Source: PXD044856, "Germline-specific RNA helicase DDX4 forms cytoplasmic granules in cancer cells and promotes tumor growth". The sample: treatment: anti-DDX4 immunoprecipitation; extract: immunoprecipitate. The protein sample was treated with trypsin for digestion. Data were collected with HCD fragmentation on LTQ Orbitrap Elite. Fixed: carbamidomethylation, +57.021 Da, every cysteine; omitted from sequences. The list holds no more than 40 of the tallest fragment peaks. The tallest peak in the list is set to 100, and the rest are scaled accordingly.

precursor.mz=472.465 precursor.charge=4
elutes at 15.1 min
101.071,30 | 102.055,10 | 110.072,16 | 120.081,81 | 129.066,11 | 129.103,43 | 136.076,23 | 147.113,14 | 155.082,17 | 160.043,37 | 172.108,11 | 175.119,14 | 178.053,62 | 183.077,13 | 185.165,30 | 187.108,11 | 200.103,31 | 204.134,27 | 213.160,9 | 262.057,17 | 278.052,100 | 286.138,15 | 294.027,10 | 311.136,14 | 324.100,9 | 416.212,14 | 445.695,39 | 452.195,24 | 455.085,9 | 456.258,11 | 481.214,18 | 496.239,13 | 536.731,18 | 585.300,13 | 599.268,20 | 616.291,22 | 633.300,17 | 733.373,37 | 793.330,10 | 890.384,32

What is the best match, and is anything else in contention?
  KCYFQAQAPCHYEGK (0.99)

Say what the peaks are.
147.113 y1; 204.134 y2; 496.239 y4; 633.300 y5; 793.330 y6; 890.384 y7; 445.695 y7 2+; 481.214 y8 2+; 452.195 b3; 599.268 b4; 129.103 y1-H2O; 187.108 y2-NH3; 536.731 y9-NH3 2+; 101.071 imm(Q); 102.055 imm(E); 110.072 imm(H); 120.081 imm(F); 136.076 imm(Y)

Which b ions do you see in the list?
b3 and b4.

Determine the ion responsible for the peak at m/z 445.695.
The signal at m/z 445.695 is annotated y7 2+: the last 7 residues (PCHYEGK), charge 2+.

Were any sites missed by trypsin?
1, C-terminal to K1.

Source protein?
Prostate-associated microseminoprotein (MSMP, Q1L6U9), residues 37 to 51.